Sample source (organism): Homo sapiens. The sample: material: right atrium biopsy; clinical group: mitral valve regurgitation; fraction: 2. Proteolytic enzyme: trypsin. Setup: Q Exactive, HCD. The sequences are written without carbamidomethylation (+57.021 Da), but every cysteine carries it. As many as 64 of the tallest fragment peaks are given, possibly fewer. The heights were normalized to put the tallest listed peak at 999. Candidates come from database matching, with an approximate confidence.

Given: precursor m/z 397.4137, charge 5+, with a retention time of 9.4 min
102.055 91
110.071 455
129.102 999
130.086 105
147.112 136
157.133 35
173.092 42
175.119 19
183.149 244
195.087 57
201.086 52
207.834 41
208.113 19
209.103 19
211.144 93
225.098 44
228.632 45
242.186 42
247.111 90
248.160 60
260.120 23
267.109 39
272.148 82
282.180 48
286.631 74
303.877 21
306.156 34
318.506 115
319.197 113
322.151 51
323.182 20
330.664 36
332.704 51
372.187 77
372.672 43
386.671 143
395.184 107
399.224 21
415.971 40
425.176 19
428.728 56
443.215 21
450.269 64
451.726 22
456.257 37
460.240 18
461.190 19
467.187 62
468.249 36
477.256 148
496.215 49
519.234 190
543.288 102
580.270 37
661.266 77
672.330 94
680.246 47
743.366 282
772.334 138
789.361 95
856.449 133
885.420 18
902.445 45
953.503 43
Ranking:
1. KGHHEAEIKPLAQ(+0.98)SHATK: 0.50
2. KGHHEAELKPLAQ(+0.98)SHATK: 0.45
Mass alone cannot separate the I and L versions.
Neutral mass: 1982.032 Da
Interpreted peaks under the best match: y1 +K at 147.11 | y2 +T at 248.16 | y3 +A at 319.20 | y4 +H at 456.26 | y4 2+ at 228.63 | y5 +S at 543.29 | y5 2+ at 272.15 | y6 +Q(+0.98) at 672.33 | y7 +A at 743.37 | y7 2+ at 372.19 | y8 +L at 856.45 | y8 2+ at 428.73 | y9 +P at 953.50 | y9 2+ at 477.26 | y9 3+ at 318.51 | b3 +KGH at 323.18 | b4 +H at 460.24 | b6 2+ +EA at 330.66 | b7 +E at 789.36 | b7 2+ at 395.18 | b8 +I at 902.45 | b8 2+ at 451.73 | y1-H2O at 129.10 | y1-NH3 at 130.09 | y9-H2O 2+ at 468.25 | b3-NH3 at 306.16 | b4-NH3 at 443.22 | b5-NH3 2+ at 286.63 | b6-NH3 2+ at 322.15 | b7-NH3 at 772.33 | b7-NH3 2+ at 386.67 | b8-NH3 at 885.42 | int. AT at 173.09 | int. PL-CO at 183.15 | int. GH at 195.09 | int. EA at 201.09 | int. HA at 209.10 | int. PL at 211.14 | int. SH at 225.10 | int. IK at 242.19 | int. HE at 267.11 | int. PLA at 282.18 | int. AQ(+0.98)SH at 425.18 | int. GHHE at 461.19 | int. HEAE at 467.19 | immonium E at 102.06 | immonium H at 110.07